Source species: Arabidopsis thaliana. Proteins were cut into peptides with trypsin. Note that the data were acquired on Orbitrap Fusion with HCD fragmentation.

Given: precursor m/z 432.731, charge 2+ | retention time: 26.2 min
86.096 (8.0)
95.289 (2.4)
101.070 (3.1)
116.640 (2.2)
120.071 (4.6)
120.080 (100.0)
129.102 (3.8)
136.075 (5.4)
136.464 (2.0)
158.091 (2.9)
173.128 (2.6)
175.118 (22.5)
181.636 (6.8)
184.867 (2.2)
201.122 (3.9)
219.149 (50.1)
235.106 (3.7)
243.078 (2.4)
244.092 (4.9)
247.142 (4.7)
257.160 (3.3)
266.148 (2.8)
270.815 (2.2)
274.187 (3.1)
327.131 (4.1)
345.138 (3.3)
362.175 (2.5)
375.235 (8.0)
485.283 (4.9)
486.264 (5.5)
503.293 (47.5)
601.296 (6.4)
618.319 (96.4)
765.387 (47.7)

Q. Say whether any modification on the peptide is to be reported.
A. Negative.

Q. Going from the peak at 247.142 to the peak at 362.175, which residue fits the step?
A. For a gap of 115.033, the match is aspartate (D), with residue mass 115.027.

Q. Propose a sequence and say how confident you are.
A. VFDQTVR
Posterior probability: 99%

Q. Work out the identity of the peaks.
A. 101.07 imm(Q) | 120.08 imm(F) | 158.09 y1-NH3 | 173.13 internal TV-CO | 175.12 y1 | 201.12 internal TV | 219.15 a2 | 244.09 internal DQ | 247.14 b2 | 257.16 y2-NH3 | 274.19 y2 | 327.13 internal DQT-H2O | 345.14 internal DQT | 362.18 b3 | 375.24 y3 | 485.28 y4-H2O | 486.26 y4-NH3 | 503.29 y4 | 601.30 y5-NH3 | 618.32 y5 | 765.39 y6

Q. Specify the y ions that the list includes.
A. y1, y2, y3, y4, y5 and y6.

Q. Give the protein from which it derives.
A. Clathrin interactor EPSIN 1 (EPSIN1, Q8VY07), residues 6 to 12 (not unique: other genes encoding it, 2).